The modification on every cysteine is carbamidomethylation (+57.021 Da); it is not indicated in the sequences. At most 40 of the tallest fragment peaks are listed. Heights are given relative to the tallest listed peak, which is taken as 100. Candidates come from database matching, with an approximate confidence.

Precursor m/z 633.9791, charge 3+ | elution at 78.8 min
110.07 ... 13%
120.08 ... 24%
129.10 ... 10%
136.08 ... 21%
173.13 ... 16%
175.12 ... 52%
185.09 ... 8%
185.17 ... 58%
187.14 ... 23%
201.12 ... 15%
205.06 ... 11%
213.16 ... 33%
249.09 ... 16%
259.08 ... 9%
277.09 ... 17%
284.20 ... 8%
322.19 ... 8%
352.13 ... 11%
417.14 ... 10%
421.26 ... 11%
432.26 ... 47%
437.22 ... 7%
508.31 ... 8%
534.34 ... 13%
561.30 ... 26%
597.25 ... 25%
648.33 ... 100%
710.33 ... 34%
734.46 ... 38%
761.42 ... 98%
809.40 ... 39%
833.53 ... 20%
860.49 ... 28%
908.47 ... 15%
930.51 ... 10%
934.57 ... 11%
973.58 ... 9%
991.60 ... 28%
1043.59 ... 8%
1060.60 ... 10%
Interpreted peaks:
ion	m/z
y1 +R	175.12
y3 +FD	437.22
y4 +C	597.25
y5 +L	710.33
y6 +V	809.40
y7 +V	908.47
b2 +M[Oxidation]G	205.06
b3 +F	352.13
F immonium	120.08
Hits: {"M[Oxidation]GFGNLNK[GG]VVLCFDR": "99%"}
Mods: oxidation on M1 and a diglycine remnant of ubiquitin on K8; Formula: C82H130N24O24S2; Mass error: +1.2 ppm; From protein: Lysine-specific histone demethylase 1A (KDM1A, O60341); Taxon: Homo sapiens; Precursor neutral mass: 1898.915 Da; Stretches of unproven order: M1-G2, G4-K8, F13-D14
Probably mixed in: M[Oxidation]EGTVSLLVFR (2+, m/z 634.34): b2 277.09, y2 322.19, y3 421.26, y4 534.34, y6 734.46, y7 833.53, y8 934.57, y9 991.60

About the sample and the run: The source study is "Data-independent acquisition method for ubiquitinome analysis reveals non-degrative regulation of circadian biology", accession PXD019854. Origin (species): Homo sapiens. Experimental condition: strain: U2OS; material: cells; treatment: MG132 (proteasome inhibitor); dose: 10 µM; time: 4 h; medium: DMEM with 10% fetal bovine serum; extract: diGly (K-ε-GG) antibody enrichment; fraction: pool P2. The proteins underwent trypsin digestion. MS2 spectra: HCD, acquired on Q Exactive.